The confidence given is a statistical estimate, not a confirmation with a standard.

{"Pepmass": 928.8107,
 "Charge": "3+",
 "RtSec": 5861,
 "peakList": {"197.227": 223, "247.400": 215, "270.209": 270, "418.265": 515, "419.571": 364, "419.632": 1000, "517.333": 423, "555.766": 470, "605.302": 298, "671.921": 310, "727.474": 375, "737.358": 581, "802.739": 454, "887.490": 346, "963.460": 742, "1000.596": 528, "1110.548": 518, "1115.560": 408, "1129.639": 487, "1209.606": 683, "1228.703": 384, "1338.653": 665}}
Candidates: {"SAAIHADAPEFVEMSVEQEILVTGIK": "90%"}
Modifications: none
Formula: C123H198N30O41S
Matched intensity: 56%
Cleavages seen: 10 of 25
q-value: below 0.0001
Source protein: H(+)-transporting two-sector ATPase (LOC103506594, A0A1S3CWJ4)
Location: 156-181
Protein's organism: Diaphorina citri
Precursor neutral mass: 2783.410 Da
Residues the ladder does not order: S1-A8, P9-E10, M14-S15, Q18-L21, T23-K26
Fragment assignments:
418.265 → y4
517.333 → y5
555.766 → b11++
605.302 → b12++
737.358 → b8
963.460 → b10
1000.596 → y9
1129.639 → y10
1209.606 → b12
1228.703 → y11
1338.653 → b13

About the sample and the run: The sample is from Diaphorina citri. Peptides were produced with trypsin as the protease. Spectra from Q Exactive.